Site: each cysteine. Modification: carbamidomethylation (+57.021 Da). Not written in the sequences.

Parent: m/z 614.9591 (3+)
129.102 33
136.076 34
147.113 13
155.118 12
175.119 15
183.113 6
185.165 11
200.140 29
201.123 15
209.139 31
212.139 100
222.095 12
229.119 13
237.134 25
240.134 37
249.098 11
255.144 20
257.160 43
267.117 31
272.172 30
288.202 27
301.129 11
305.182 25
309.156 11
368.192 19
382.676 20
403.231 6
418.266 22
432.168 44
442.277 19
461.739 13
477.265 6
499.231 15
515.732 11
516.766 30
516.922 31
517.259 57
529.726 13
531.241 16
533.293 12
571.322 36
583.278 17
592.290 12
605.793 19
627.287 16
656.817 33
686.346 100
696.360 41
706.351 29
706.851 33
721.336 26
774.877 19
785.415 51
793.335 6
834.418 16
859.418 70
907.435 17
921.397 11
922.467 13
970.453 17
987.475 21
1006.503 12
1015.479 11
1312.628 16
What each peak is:
y1: 175.119
y2: 272.172
y4: 442.277
y5: 571.322
y6: 686.346
y7: 785.415
y8: 922.467
y8++: 461.739
y10++: 583.278
y11: 1312.628
y11++: 656.817
y12++: 706.351
y13++: 774.877
y13+++: 516.922
b3: 432.168
b4: 531.241
b6: 793.335
b7: 921.397
b8++: 529.726
y2-NH3: 255.144
y9-H2O++: 516.766
y9-NH3++: 517.259
a2: 267.117
HV-CO internal: 209.139
HV internal: 237.134
YH internal: 301.129
HVFD internal: 499.231
imm(Y): 136.076
y12++ 13C: 706.851
Proposed peptide: MYHVFDQHVDEAVPR [very strong, 99%]
Modified residues: none; Molecular formula: C82H119N23O24S; Theoretical neutral mass: 1841.8519 Da; Bonds covered: 12 of 14; Protein: WD repeat-containing protein 13 (WDR13, Q9H1Z4); Location: 163-177
Likely also present: KVAQYMADVLEDSKDK, charge 3, m/z 613.98; its peaks: y1 147.113, y4 477.265, y5 592.290, y6 721.336, y7 834.418, b8 907.435, b9 1006.503

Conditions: Sample from Homo sapiens. Dissociation method: HCD.